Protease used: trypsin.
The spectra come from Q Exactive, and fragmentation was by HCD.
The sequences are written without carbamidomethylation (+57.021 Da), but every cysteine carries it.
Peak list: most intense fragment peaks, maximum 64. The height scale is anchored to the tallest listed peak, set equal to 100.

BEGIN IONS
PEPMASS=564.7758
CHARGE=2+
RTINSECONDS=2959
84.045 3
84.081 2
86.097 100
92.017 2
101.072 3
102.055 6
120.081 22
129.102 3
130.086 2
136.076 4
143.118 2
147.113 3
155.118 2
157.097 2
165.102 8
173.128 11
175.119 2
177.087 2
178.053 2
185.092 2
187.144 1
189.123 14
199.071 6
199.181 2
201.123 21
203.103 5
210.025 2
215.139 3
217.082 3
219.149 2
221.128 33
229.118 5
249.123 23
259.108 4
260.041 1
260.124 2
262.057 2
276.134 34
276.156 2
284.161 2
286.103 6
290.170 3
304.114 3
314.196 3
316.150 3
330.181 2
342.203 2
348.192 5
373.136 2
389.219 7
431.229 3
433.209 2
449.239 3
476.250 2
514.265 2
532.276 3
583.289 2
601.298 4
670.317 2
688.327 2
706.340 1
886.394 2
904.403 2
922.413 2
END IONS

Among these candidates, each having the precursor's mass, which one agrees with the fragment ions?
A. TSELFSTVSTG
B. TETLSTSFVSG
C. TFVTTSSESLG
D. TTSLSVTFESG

TFVTTSSESLG, labeled C.

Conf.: very strong
Ions assigned: y2 (189.123), y3 (276.156), b2 (249.123), b3 (348.192), b4 (449.239), b3-H2O (330.181), b4-H2O (431.229), b5-H2O (532.276), b7-H2O (706.340), b9-H2O (922.413), a2 (221.128), int VT-CO (173.128), int TT-H2O (185.092), int SE-H2O (199.071), int VT (201.123), int TT (203.103), int SE (217.082), int SSE-H2O (286.103), int SSE (304.114), imm(E-H2O) (84.045), imm(L/I) (86.097), imm(E) (102.055), imm(F) (120.081)